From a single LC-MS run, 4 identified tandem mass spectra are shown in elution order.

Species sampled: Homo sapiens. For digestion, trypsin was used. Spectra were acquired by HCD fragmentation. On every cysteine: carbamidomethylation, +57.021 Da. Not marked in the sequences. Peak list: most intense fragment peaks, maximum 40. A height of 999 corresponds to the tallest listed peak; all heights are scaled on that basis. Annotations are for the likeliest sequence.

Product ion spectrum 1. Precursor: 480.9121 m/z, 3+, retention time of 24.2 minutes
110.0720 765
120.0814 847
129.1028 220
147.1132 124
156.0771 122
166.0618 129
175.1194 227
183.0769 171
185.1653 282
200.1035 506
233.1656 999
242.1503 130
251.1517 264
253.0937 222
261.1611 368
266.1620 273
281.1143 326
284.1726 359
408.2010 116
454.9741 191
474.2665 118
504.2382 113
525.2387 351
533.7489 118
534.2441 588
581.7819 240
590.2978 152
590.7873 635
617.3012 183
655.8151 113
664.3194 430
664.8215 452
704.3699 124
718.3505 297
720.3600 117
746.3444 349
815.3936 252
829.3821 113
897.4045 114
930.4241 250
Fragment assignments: 147.1132 (y1 +K); 284.1726 (y2 +H); 815.3936 (y6); 408.2010 (y6²⁺); 930.4241 (y7 +N(deam)); 534.2441 (y8²⁺ +H); 590.7873 (y9²⁺ +I); 664.3194 (y10²⁺ +F); 261.1611 (b2 +LF); 129.1028 (y1-H2O); 266.1620 (y2-H2O); 525.2387 (y8-H2O²⁺); 581.7819 (y9-H2O²⁺); 233.1656 (a2); 251.1517 (internal IH); 253.0937 (internal HN(deam)); 110.0720 (imm(H)); 120.0814 (imm(F)); 664.8215 (y10²⁺ 13C)
Putative IDs:
1. LFIHN(deam)HEQHHK [very high]
Modified residues: deamidation on N5; Matched intensity: 66%; Backbone bonds with an ion: 7 of 10; Order not fixed by the main ion series: H6-H9

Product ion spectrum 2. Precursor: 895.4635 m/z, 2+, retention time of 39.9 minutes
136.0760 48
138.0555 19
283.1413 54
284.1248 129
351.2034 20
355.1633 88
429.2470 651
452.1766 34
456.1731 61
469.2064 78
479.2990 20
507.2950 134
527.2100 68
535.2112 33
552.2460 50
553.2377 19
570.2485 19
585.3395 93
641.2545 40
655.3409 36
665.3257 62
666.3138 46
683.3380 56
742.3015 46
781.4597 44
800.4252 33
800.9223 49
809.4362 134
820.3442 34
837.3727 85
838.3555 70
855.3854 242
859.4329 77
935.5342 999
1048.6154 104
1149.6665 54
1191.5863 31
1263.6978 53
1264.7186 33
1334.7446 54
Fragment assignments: 429.2470 (y4); 585.3395 (y6 +GV); 781.4597 (y8 +PV); 935.5342 (y10 +PG); 1048.6154 (y11 +L); 1149.6665 (y12 +T); 1263.6978 (y13 +N); 1334.7446 (y14 +A); 809.4362 (y17²⁺ +PGE); 456.1731 (b5); 527.2100 (b6 +A); 641.2545 (b7 +N); 742.3015 (b8 +T); 855.3854 (b9 +L); 800.4252 (y17-H2O²⁺); 800.9223 (y17-NH3²⁺); 837.3727 (b9-H2O); 838.3555 (b9-NH3); 283.1413 (internal PGQ); 284.1248 (internal PGE); 351.2034 (internal PGPV); 355.1633 (internal PGEA); 469.2064 (internal PGEAN); 507.2950 (internal PGPVGV)
Putative IDs:
1. GDPGEANTLPGPVGVPGQK [very high]
Modified residues: none; Matched intensity: 85%; Backbone bonds with an ion: 9 of 18; Order not fixed by the main ion series: G1-D2, P3-E5, P10-G11, P12-V13, G14-V15, P16-K19

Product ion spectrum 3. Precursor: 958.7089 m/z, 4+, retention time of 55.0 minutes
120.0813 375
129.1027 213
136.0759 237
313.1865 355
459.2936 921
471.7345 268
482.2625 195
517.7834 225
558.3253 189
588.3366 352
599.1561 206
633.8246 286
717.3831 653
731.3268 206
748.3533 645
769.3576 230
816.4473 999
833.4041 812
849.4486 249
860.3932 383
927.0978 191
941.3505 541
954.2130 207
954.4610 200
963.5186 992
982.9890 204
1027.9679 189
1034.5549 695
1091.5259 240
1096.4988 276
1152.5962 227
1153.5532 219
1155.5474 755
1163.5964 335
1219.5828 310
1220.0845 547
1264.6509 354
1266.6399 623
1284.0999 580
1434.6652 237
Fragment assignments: 459.2936 (y4); 588.3366 (y5 +E); 717.3831 (y6 +E); 816.4473 (y7 +V); 963.5186 (y8 +F); 482.2625 (y8²⁺); 1034.5549 (y9 +A); 517.7834 (y9²⁺); 1163.5964 (y10 +E); 1264.6509 (y11 +T); 1027.9679 (y18²⁺); 1096.4988 (y19²⁺ +H); 731.3268 (y19³⁺); 748.3533 (b6); 471.7345 (b8²⁺ +PP); 1152.5962 (b10 +PL); 1266.6399 (b11 +N); 633.8246 (b11²⁺); 982.9890 (b17²⁺); 1155.5474 (b20²⁺ +SEE); 1219.5828 (b21²⁺ +Q); 1284.0999 (b22²⁺ +E); 1434.6652 (b25²⁺ +TEA); 129.1027 (y1-H2O); 954.2130 (parent-NH3⁴⁺); 313.1865 (internal PSK); 120.0813 (imm(F)); 136.0759 (imm(Y)); 954.4610 (parent-NH3⁴⁺ 13C); 1220.0845 (b21²⁺ 13C)
Putative IDs:
1. NGSFWRPPPLNPYLHGMSEEQETEAFVEEPSKK with an M+1 precursor [high]
Modified residues: none; Matched intensity: 80%; Backbone bonds with an ion: 17 of 32; Order not fixed by the main ion series: N1-R6, P9-L10, P12-L14, G16-M17, S18-E20, P30-K33

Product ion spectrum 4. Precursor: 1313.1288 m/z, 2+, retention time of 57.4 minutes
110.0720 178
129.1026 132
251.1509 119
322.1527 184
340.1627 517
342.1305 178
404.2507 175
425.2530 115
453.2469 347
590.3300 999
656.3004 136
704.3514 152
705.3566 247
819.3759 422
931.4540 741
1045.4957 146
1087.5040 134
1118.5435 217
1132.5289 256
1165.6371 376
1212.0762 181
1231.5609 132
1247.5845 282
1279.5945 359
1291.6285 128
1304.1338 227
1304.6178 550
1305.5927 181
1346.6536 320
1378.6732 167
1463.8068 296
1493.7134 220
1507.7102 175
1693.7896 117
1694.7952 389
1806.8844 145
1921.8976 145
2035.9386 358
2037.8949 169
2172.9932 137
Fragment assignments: 404.2507 (y3 +KEK); 590.3300 (y4 +W); 705.3566 (y5 +D); 931.4540 (y7 +PE); 1045.4957 (y8 +N); 1132.5289 (y9 +S); 1279.5945 (y10 +F); 1378.6732 (y11 +V); 1507.7102 (y12 +E); 1693.7896 (y13 +W); 1806.8844 (y14 +L); 1921.8976 (y15 +D); 2172.9932 (y17 +HN); 1212.0762 (y19²⁺ +HL); 340.1627 (b3 +TTH); 453.2469 (b4 +L); 704.3514 (b6 +HN); 819.3759 (b7 +D); 1118.5435 (b9 +LW); 1247.5845 (b10 +E); 1346.6536 (b11 +V); 1493.7134 (b12 +F); 1694.7952 (b14 +SN); 129.1026 (y1-H2O); 322.1527 (b3-H2O); 1231.5609 (b20-NH3²⁺); 425.2530 (a4); 1304.6178 (parent-NH3²⁺); 251.1509 (internal HL); 342.1305 (internal PED); 656.3004 (internal PEDWK); 110.0720 (imm(H))
Putative IDs:
1. TTHLHNDLWEVFSNPEDWKEK [very high]
Modified residues: none; Matched intensity: 82%; Backbone bonds with an ion: 15 of 20; Order not fixed by the main ion series: H5-N6, P15-E16, K19-K21